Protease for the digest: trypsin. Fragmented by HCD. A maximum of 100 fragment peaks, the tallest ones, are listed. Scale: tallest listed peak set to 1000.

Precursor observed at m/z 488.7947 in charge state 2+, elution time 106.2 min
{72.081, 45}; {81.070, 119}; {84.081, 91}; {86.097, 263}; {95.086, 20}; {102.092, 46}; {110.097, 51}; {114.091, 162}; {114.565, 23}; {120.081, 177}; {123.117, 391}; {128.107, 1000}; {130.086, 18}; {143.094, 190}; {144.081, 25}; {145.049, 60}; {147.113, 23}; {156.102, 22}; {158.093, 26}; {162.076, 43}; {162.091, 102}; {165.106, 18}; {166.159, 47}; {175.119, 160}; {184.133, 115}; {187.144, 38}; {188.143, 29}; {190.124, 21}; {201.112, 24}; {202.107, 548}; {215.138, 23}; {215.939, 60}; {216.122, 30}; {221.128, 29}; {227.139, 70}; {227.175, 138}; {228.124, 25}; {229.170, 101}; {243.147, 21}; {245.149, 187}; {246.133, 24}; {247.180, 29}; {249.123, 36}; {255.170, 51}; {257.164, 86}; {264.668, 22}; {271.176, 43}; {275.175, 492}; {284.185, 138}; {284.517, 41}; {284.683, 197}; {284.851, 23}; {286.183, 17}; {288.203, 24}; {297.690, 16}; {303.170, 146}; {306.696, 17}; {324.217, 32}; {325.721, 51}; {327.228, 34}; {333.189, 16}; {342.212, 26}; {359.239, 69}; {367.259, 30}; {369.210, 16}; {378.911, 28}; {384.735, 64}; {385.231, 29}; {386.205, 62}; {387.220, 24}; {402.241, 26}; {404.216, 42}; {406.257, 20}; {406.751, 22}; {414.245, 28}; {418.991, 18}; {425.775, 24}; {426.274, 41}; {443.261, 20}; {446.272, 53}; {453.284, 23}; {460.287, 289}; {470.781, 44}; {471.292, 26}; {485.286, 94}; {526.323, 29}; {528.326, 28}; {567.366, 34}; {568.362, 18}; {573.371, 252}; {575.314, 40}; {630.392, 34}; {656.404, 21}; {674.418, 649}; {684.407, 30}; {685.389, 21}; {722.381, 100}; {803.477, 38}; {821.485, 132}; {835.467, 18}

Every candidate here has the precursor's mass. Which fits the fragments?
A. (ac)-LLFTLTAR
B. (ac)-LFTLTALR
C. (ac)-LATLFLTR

It is B, (ac)-LFTLTALR.

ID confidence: good, 85%
Fragment ions:
86.097 L/I immonium
120.081 F immonium
128.107 a1
156.102 b1
158.093 y1-NH3
175.119 y1
187.144 int. TL-CO
215.138 int. TL
221.128 int. FT-CO
249.123 int. FT
271.176 y2-NH3
275.175 a2
288.203 y2
303.170 b2
342.212 y3-NH3
359.239 y3
386.205 b3-H2O
402.241 y7-H2O²⁺
404.216 b3
443.261 y4-NH3
460.287 y4
573.371 y5
656.404 y6-H2O
674.418 y6
803.477 y7-H2O
821.485 y7